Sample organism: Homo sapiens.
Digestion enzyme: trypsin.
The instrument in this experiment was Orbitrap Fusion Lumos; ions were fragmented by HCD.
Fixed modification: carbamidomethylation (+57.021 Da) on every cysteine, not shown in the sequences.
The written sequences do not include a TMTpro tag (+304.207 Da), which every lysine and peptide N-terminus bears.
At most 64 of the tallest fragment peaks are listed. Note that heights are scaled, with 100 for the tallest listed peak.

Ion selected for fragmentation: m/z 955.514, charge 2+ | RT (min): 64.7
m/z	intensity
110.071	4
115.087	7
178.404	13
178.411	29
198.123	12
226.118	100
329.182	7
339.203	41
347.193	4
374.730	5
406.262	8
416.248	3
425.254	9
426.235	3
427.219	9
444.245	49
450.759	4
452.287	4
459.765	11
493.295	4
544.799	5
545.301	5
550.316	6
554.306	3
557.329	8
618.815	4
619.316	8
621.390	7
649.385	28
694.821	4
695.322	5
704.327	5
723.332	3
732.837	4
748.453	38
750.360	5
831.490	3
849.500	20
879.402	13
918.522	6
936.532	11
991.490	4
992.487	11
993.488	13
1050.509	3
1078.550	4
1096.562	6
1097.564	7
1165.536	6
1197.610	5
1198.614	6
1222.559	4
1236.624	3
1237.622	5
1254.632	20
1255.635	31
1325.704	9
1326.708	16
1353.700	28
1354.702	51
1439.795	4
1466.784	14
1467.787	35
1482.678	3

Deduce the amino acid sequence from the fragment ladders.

In neutral form, the 2+ precursor at m/z 955.514 has a mass of 1909.013 Da.

y series from the C-terminal end, starting value H2O + H+ (19.018):
y(n) 347.193: +328.175 = a gap, not read here
y(n) 444.245: +97.052 = P
y(n) 557.329: +113.084 = L/I
Step from the last y ion to MH+: 1352.69 = a gap, not read here

b ladder, read from the N-terminal end, beginning with a proton (1.007):
b1 406.262: +405.255 = T with the terminal +304.21
b2 493.295: +87.033 = S
b3 550.316: +57.021 = G
b4 649.385: +99.069 = V
b5 748.453: +99.068 = V
b6 849.500: +101.047 = T
b7 936.532: +87.032 = S
b8 1096.562: +160.030 = C(+57.02)
b9 1197.610: +101.048 = T
b10 1254.632: +57.022 = G
b11 1353.700: +99.068 = V
b12 1466.784: +113.084 = L/I

Combined: TSGVVTSCTGVLP[gap 328.175]. These steps give only the mass of each gap. L = Leu or Ile.

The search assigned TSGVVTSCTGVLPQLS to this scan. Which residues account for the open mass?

328.175 Da is QLS, whose residues add up to 328.175.
The whole peptide comes to 1909.015 Da, against 1909.013 measured.

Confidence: 99%
Marked peaks:
y3 347.193
y4 444.245
y5 557.329
b1 406.262
b2 493.295
b3 550.316
b4 649.385
b5 748.453
b6 849.500
b7 936.532
b8 1096.562
b9 1197.610
b10 1254.632
b11 1353.700
b12 1466.784
y3-H2O 329.182
y4-H2O 426.235
y4-NH3 427.219
b6-H2O 831.490
b7-H2O 918.522
b8-H2O 1078.550
b10-H2O 1236.624
a4 621.390
a11 1325.704
int(LPQ) 339.203
int(LPQL) 452.287
b8 iso1 1097.564
b9 iso1 1198.614